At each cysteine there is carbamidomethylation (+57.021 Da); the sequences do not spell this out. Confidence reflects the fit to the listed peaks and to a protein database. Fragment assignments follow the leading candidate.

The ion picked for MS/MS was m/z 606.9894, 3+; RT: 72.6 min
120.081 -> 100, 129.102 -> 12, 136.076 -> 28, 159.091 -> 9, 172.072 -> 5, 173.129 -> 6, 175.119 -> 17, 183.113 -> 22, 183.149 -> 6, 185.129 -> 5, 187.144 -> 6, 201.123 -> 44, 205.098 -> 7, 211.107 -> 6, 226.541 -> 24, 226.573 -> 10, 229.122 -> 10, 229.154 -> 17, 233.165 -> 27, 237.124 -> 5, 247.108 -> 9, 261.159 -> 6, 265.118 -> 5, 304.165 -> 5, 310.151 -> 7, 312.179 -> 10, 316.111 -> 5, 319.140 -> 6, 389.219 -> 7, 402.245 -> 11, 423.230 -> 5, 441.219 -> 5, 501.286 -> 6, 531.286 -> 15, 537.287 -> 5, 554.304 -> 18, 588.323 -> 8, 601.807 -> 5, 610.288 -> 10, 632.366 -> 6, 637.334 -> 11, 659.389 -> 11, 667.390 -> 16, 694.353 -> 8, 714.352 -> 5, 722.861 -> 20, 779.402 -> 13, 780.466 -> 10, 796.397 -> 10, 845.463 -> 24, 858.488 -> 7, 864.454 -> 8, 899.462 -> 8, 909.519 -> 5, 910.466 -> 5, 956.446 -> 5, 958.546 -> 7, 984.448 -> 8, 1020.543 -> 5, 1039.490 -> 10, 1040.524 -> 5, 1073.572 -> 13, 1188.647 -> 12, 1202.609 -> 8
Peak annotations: y1 +R at 175.119; y2 +H at 312.179; y3 +E at 441.219; y4 +L at 554.304; y5 +I at 667.390; y6 +I at 780.466; y7 +E at 909.519; b3 +TAH at 310.151; b8 at 779.402; b10 +ME at 1039.490; y4-NH3 at 537.287
Candidates:
* TAHVAELGMEIILEHR, almost certain
Modifications: none
Bonds covered: 9 of 15
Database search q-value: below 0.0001
Source protein: Acetyltransferase, ribosomal protein N-acetylase (Ferpe_0370, H9UAG7)
Residues: 95-110
Organism: Fervidobacterium pennivorans
Probable second peptide in the scan: EVFGNAKDIWKEGGIR, charge 3, m/z 606.99; its peaks: y4 at 402.245; y5 at 531.286; y7 at 845.463; y8 at 958.546; y9 at 1073.572

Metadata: The origin of the sample is Fervidobacterium pennivorans DSM 9078. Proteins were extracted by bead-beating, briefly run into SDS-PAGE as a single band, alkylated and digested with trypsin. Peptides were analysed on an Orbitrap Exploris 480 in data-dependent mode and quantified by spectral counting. The sample: strain: DSM 9078; genome: CP003260. The peptides come from proteins digested with trypsin. These spectra were measured on Orbitrap Exploris 480.